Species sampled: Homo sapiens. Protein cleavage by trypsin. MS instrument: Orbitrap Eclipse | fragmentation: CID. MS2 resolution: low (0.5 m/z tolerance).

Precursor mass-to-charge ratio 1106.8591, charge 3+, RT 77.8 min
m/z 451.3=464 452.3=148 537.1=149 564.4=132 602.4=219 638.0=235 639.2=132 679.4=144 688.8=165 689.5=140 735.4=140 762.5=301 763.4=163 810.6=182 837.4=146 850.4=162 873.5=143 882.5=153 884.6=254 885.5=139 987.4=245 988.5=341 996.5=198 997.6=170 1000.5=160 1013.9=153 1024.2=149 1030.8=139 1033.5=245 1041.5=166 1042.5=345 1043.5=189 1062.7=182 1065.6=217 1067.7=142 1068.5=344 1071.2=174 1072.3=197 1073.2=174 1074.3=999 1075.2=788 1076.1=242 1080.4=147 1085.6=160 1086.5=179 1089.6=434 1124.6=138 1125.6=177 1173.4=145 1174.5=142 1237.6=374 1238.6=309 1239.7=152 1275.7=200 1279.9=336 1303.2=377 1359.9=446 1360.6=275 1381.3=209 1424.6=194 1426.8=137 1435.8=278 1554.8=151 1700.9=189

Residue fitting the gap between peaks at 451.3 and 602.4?
Taking the difference yields 151.1, in agreement with cysteine (C) with trioxidation, residue mass 151.0.

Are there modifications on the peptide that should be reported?
Yes. The peptide carries the following: a TMTpro tag on the N-terminus, trioxidation on C22 and a TMTpro tag on K23.

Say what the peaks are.
m/z 451.3: y1
m/z 452.3: y1 13C
m/z 602.4: y2
m/z 638.0: y8 2+
m/z 762.5: b4
m/z 763.4: b4 13C
m/z 810.6: y11 2+
m/z 850.4: b12 2+
m/z 987.4: y5
m/z 996.5: b6
m/z 1013.9: b15-H2O 2+
m/z 1041.5: y15 2+
m/z 1124.6: b7
m/z 1173.4: y7
m/z 1237.6: b8
m/z 1238.6: b8 13C

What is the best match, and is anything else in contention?
[TMTpro]-NTEISFQLGEEFDETTADDRNC[Trioxidation]K[TMTpro]
Chance of being right: 0.85

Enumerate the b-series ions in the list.
b4, b6, b7, b8 and b12.

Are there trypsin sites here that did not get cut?
n = 1; after R20.

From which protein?
Fatty acid-binding protein, brain (FABP7, O15540), residues 60 to 82.